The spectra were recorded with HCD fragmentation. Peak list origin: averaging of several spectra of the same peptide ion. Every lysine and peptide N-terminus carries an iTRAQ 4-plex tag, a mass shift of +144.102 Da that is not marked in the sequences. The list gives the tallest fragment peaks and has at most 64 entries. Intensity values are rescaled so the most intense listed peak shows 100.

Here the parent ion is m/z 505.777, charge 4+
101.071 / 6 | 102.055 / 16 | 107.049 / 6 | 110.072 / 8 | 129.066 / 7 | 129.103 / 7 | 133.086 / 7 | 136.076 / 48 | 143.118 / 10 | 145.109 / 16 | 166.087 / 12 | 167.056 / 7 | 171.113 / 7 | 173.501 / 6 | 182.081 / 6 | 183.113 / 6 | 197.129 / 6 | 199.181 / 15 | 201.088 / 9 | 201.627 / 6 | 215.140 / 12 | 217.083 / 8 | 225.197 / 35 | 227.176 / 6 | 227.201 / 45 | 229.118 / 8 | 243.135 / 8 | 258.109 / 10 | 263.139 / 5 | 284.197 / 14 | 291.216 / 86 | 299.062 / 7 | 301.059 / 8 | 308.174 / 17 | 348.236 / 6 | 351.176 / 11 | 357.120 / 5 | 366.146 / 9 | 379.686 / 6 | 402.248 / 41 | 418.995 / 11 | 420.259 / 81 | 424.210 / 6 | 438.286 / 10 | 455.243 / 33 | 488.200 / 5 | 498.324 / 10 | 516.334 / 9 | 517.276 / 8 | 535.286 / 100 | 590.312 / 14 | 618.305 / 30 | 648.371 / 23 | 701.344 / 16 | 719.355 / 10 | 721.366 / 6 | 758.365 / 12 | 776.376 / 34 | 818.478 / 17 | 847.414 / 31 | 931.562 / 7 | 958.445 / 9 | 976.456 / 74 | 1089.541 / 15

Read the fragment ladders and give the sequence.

The precursor appears at m/z 505.777 with charge 4+; its neutral mass is 2019.079 Da.

y ions, from the C-terminus, starting at water plus a proton (19.018):
y1 291.216: +272.198 = K(+144.10)
y2 420.259: +129.043 = E
y3 535.286: +115.027 = D
y4 648.371: +113.085 = L/I
y6 818.478: +170.107 = a gap consistent with A + V, or G + L/I
y7 931.562: +113.084 = L/I
Mass difference, last y ion to MH+: 1088.52 = unidentified residues

b series | from N-terminus | start H+ (1.007):
b1 308.174: +307.167 = Y with the terminal +144.10
b2 455.243: +147.069 = F
b3 618.305: +163.062 = Y
b4 719.355: +101.050 = T
b5 776.376: +57.021 = G
b6 847.414: +71.038 = A
b7 976.456: +129.042 = E
b8 1089.541: +113.085 = L/I

What the steps support is YFYTGAELL[170.107]LDEK; they leave the rest open. L = Leu or Ile.

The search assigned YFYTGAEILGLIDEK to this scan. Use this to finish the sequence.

170.107: GL, 170.106 by calculation
Peptide mass: 2019.081 Da (calculated).

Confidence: very high, 99%
Peak assignments:
- y(1), 291.216
- y(2), 420.259
- y(3), 535.286
- y(4), 648.371
- y(6), 818.478
- y(7), 931.562
- b(1), 308.174
- b(2), 455.243
- b(3), 618.305
- b(4), 719.355
- b(5), 776.376
- b(6), 847.414
- b(7), 976.456
- b(8), 1089.541
- y(2)-H2O, 402.248
- y(2)-H2O²⁺, 201.627
- y(3)-H2O, 517.276
- b(4)-H2O, 701.344
- b(5)-H2O, 758.365
- b(7)-H2O, 958.445
- a(3), 590.312
- internal-GA-CO, 101.071
- internal-GA, 129.066
- internal-LG-CO, 143.118
- internal-LG, 171.113
- internal-IL-CO, 199.181
- internal-AE, 201.088
- internal-EI-CO, 215.140
- internal-IL, 227.176
- internal-ID, 229.118
- internal-EI, 243.135
- internal-GAE, 258.109
- internal-ILG, 284.197
- E immonium, 102.055
- Y immonium, 136.076
- whole tag, 145.109